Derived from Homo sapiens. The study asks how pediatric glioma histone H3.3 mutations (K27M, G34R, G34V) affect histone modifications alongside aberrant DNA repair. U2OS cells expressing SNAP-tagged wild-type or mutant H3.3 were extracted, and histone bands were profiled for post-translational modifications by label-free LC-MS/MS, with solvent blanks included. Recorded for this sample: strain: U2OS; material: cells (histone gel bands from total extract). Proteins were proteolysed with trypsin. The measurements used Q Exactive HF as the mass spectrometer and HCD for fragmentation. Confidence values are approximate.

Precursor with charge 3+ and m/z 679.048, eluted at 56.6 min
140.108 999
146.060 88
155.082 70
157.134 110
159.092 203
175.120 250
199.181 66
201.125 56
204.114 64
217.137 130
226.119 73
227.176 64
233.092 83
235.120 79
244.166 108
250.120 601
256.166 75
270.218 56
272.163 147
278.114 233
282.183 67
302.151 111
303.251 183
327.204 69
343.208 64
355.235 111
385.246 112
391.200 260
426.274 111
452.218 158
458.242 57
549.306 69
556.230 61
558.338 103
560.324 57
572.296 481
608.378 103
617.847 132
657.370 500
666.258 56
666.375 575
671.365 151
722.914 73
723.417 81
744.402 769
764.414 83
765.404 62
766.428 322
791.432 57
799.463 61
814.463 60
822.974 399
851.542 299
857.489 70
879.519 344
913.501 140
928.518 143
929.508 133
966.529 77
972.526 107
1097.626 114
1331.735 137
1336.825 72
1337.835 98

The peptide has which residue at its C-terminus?
That is arginine (R).

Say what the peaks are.
175.12 (y1); 572.30 (y4); 671.37 (y5); 799.46 (y6); 913.50 (y7); 1097.63 (y8); 617.85 (y9^2); 1331.74 (y10); 666.38 (y10^2); 722.91 (y11^2); 766.43 (y12^2); 822.97 (y13^2); 879.52 (y14^2); 278.11 (b2); 391.20 (b3); 814.46 (y13-17^2); 723.42 (b12-18^2); 250.12 (a2); 199.18 (internal-LL-28); 201.13 (internal-LS); 227.18 (internal-LL); 235.12 (internal-PH); 159.09 (immonium W)

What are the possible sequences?
1) NYLLSLPHK[Propionyl]NKVPWNR - 90%

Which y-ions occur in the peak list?
y1, y4, y5, y6, y7, y8, y9, y10, y11, y12, y13 and y14.

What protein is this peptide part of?
Mitogen-activated protein kinase 1 (MAPK1, P28482), residues 262 to 277.

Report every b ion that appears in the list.
b2 and b3.

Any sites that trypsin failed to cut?
1 found, after K11.